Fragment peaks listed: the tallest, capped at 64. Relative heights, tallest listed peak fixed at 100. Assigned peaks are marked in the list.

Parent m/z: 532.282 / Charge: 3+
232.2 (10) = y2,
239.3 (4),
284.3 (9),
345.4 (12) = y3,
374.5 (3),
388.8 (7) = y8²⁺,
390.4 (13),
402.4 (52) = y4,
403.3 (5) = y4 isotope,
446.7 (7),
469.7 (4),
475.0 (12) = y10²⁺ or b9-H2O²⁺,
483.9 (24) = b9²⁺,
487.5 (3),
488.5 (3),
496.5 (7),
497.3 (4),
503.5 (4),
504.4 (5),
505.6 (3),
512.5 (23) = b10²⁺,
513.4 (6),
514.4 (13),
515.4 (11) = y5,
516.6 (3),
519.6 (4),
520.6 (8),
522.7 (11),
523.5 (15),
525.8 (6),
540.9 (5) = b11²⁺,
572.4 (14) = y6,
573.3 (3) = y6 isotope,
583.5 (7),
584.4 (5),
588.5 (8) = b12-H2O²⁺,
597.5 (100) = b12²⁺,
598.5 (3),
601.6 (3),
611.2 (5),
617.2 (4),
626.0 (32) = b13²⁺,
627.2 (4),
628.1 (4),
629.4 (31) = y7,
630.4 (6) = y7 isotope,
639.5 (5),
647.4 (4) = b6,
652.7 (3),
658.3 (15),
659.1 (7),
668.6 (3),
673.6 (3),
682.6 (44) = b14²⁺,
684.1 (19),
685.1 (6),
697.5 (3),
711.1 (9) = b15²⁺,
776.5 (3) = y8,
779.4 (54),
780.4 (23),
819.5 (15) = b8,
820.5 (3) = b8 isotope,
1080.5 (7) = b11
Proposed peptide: HGIPELGDFGGLGLGR
Confidence: 99%
Chemical formula: C71H111N21O21; Cleavages seen: 9 of 15

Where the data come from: This one is from Magallana gigas. The study asks how hypoxia-reoxygenation stress changes mitochondrial function and the mitochondrial proteome and phosphoproteome of the hypoxia-tolerant Pacific oyster. Gill mitochondria from oysters exposed to normoxia (control), 24 h hypoxia, or hypoxia followed by 1 h reoxygenation were analysed. Total mitochondrial proteome (n=3 per condition) and phosphoprotein-enriched fractions (n=5 per condition) were measured. Recorded for this sample: material: gill mitochondria; extract: phosphoprotein-enriched mitochondrial proteins. Proteins were subjected to digestion with trypsin. Fragment masses are of low resolution, good to about 0.5 m/z.